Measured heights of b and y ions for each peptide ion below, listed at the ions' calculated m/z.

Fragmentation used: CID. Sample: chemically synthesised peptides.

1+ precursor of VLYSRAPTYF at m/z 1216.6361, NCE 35
1117.568 / 3 (y9)
1051.557 / 58 (b9)
1004.484 / 11 (y8)
888.494 / 12 (b8)
841.420 / 14 (y7)
754.388 / 9 (y6)
690.393 / 36 (b6)
619.356 / 100 (b5)
598.287 / 12 (y5)
527.250 / 27 (y4)
463.255 / 3 (b4)
376.223 / 2 (b3)

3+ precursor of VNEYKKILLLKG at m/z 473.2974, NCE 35
875.499 / 2 (b7)
784.565 / 3 (y7)
762.414 / 10 (b6)
671.926 / 7 (b11²⁺)
659.908 / 100 (y11²⁺)
656.471 / 11 (y6)
634.320 / 2 (b5)
607.879 / 14 (b10²⁺)
602.887 / 51 (y10²⁺)
551.337 / 5 (b9²⁺)
543.386 / 32 (y5)
538.366 / 15 (y9²⁺)
506.225 / 2 (b4)
494.795 / 9 (b8²⁺)
456.834 / 4 (y8²⁺)
438.253 / 25 (b7²⁺)
430.302 / 38 (y4)
392.786 / 6 (y7²⁺)
381.711 / 4 (b6²⁺)
343.161 / 7 (b3)
328.739 / 6 (y6²⁺)
317.663 / 3 (b5²⁺)
317.218 / 8 (y3)
272.197 / 2 (y5²⁺)
215.655 / 1 (y4²⁺)
214.119 / 10 (b2)
204.134 / 5 (y2)

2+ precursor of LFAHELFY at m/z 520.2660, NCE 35
926.441 / 2 (y7)
858.451 / 100 (b7)
779.372 / 11 (y6)
711.382 / 37 (b6)
598.298 / 4 (b5)
571.276 / 1 (y4)
469.256 / 2 (b4)
442.234 / 3 (y3)
429.729 / 13 (b7²⁺)
356.195 / 2 (b6²⁺)
329.150 / 46 (y2)
261.160 / 5 (b2)
182.081 / 44 (y1)

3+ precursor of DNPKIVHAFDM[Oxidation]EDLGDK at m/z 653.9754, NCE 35
1156.483 / 18 (y10)
1085.446 / 27 (y9)
1022.542 / 9 (b9)
938.377 / 55 (y8)
922.946 / 18 (y16²⁺)
907.407 / 27 (b16²⁺)
875.473 / 9 (b8)
865.925 / 18 (y15²⁺)
849.893 / 27 (b15²⁺)
823.350 / 36 (y7)
821.383 / 18 (b14²⁺)
817.398 / 9 (y14²⁺)
804.436 / 18 (b7)
764.840 / 55 (b13²⁺)
753.351 / 91 (y13²⁺)
707.327 / 45 (b12²⁺)
696.809 / 100 (y12²⁺)
676.315 / 18 (y6)
667.377 / 18 (b6)
647.274 / 27 (y11²⁺)
642.806 / 27 (b11²⁺)
578.745 / 45 (y10²⁺)
569.288 / 45 (b10²⁺)
568.309 / 36 (b5)
547.272 / 27 (y5)
543.226 / 18 (y9²⁺)
511.775 / 36 (b9²⁺)
455.225 / 45 (b4)
438.240 / 18 (b8²⁺)
432.245 / 82 (y4)
402.722 / 9 (b7²⁺)
319.161 / 9 (y3)

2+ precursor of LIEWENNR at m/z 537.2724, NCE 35
960.453 / 2 (y7)
847.369 / 100 (y6)
718.327 / 48 (y5)
671.340 / 5 (b5)
542.297 / 1 (b4)
532.247 / 10 (y4)
480.730 / 5 (y7²⁺)
424.188 / 11 (y6²⁺)
403.205 / 15 (y3)
356.218 / 13 (b3)
289.162 / 4 (y2)
227.175 / 24 (b2)

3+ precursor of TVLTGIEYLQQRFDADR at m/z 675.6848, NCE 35
912.966 / 100 (y15²⁺)
856.424 / 30 (y14²⁺)
805.900 / 13 (y13²⁺)
777.389 / 6 (y12²⁺)
720.847 / 10 (y11²⁺)
701.888 / 1 (b12²⁺)
656.326 / 6 (y10²⁺)
623.278 / 2 (y5)
585.361 / 1 (b6)
574.794 / 2 (y9²⁺)
518.252 / 3 (y8²⁺)
454.223 / 2 (y7²⁺)
415.255 / 2 (b4)
314.207 / 1 (b3)
201.123 / 2 (b2)

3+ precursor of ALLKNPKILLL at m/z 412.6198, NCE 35
552.879 / 100 (b10²⁺)
526.366 / 7 (y9²⁺)
496.337 / 9 (b9²⁺)
383.253 / 1 (b7²⁺)
298.213 / 2 (b3)
245.186 / 2 (y2)
185.128 / 4 (b2)
132.102 / 7 (y1)

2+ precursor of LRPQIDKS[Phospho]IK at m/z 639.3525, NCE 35
1131.592 / 17 (b9)
1008.513 / 42 (y8)
911.460 / 6 (y7)
851.510 / 100 (b7)
783.401 / 3 (y6)
723.415 / 93 (b6)
670.317 / 4 (y5)
608.388 / 52 (b5)
582.810 / 9 (y9²⁺)
566.300 / 18 (b9²⁺)
555.290 / 56 (y4)
495.304 / 12 (b4)
456.234 / 8 (y7²⁺)
427.195 / 21 (y3)
426.259 / 30 (b7²⁺)
392.204 / 2 (y6²⁺)
367.245 / 6 (b3)
362.211 / 64 (b6²⁺)
270.192 / 34 (b2)
260.197 / 63 (y2)

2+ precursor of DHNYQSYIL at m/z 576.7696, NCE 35
1021.437 / 7 (b8)
908.353 / 24 (b7)
745.290 / 2 (b6)
658.258 / 3 (b5)
530.199 / 2 (b4)
511.222 / 100 (b8²⁺)
495.281 / 2 (y4)
454.680 / 16 (b7²⁺)
408.249 / 2 (y3)
245.186 / 7 (y2)

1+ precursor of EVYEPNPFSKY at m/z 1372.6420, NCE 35
1243.599 / 7 (y10)
1191.568 / 10 (b10)
1144.531 / 23 (y9)
1063.473 / 11 (b9)
981.468 / 9 (y8)
976.441 / 7 (b8)
852.425 / 100 (y7)
829.373 / 1 (b7)
755.372 / 4 (y6)
732.320 / 4 (b6)
641.329 / 54 (y5)
544.277 / 2 (y4)
521.224 / 3 (b4)
397.208 / 2 (y3)

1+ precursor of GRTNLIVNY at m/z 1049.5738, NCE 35
992.552 / 5 (y8)
868.500 / 100 (b8)
754.457 / 32 (b7)
655.389 / 16 (b6)
621.361 / 17 (y5)
542.305 / 10 (b5)
508.277 / 14 (y4)
429.220 / 9 (b4)
395.193 / 5 (y3)
315.178 / 3 (b3)
296.124 / 1 (y2)

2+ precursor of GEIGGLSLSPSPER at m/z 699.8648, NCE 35
1224.611 / 3 (b13)
1212.658 / 1 (y12)
1099.574 / 15 (y11)
1042.553 / 8 (y10)
998.515 / 7 (b11)
985.531 / 7 (y9)
911.483 / 3 (b10)
872.447 / 55 (y8)
814.430 / 28 (b9)
785.415 / 26 (y7)
727.398 / 20 (b8)
672.331 / 100 (y6)
671.354 / 5 (y13²⁺)
614.314 / 12 (b7)
606.833 / 23 (y12²⁺)
585.299 / 75 (y5)
550.291 / 4 (y11²⁺)
527.282 / 15 (b6)
493.269 / 3 (y9²⁺)
488.246 / 5 (y4)
414.198 / 3 (b5)
401.214 / 11 (y3)
393.211 / 1 (y7²⁺)
357.177 / 2 (b4)
300.155 / 3 (b3)

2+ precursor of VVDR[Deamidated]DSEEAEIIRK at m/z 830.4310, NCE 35
1513.749 / 3 (b13)
1461.718 / 2 (y12)
1357.648 / 3 (b12)
1244.564 / 3 (b11)
1189.606 / 100 (y10)
1131.480 / 6 (b10)
1074.579 / 46 (y9)
1002.437 / 2 (b9)
987.547 / 6 (y8)
931.400 / 3 (b8)
858.504 / 18 (y7)
780.897 / 9 (y13²⁺)
757.378 / 7 (b13²⁺)
731.363 / 25 (y12²⁺)
729.462 / 18 (y6)
679.328 / 2 (b12²⁺)
673.849 / 31 (y11²⁺)
673.315 / 1 (b6)
658.425 / 13 (y5)
622.786 / 1 (b11²⁺)
595.307 / 15 (y10²⁺)
586.283 / 5 (b5)
537.793 / 4 (y9²⁺)
529.382 / 18 (y4)
501.722 / 3 (b9²⁺)
471.256 / 2 (b4)
429.756 / 5 (y7²⁺)
416.298 / 12 (y3)
314.171 / 6 (b3)
303.214 / 9 (y2)